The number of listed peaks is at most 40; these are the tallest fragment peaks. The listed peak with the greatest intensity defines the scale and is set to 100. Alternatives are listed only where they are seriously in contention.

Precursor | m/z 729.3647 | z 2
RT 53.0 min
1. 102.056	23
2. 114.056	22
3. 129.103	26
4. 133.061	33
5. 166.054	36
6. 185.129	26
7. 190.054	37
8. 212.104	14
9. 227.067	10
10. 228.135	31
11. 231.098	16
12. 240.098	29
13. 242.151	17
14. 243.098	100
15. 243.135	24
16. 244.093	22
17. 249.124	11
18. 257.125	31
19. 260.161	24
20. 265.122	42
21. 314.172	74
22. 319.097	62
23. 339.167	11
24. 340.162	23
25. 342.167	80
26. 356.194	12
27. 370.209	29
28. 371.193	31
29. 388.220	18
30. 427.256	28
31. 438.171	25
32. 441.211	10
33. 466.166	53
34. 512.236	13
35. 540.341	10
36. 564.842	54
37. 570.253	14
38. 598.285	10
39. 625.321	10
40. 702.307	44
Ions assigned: Imm-E at 102.056; y1 at 133.061; b2 at 185.129; y2-H2O at 244.093; b3 at 314.172; b4 at 427.256; b5 at 540.341; y6 at 702.307
First choice: LAELLSEPNQTEN
Reliability: very strong
Other candidates: n/a
Formula: C61H100N16O25
Calculated mass: 1456.7046 Da
Explained intensity: 22%
Cleavages seen: 6 of 12
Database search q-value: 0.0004
Taxon: Mus musculus
Stretches of unproven order: L1-A2, S6-E7, P8-E12

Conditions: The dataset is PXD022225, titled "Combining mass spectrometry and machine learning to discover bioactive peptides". The sample comes from Mus musculus. The peptides went into the measurement without being digested by a protease. The technique used to fragment the peptides was HCD.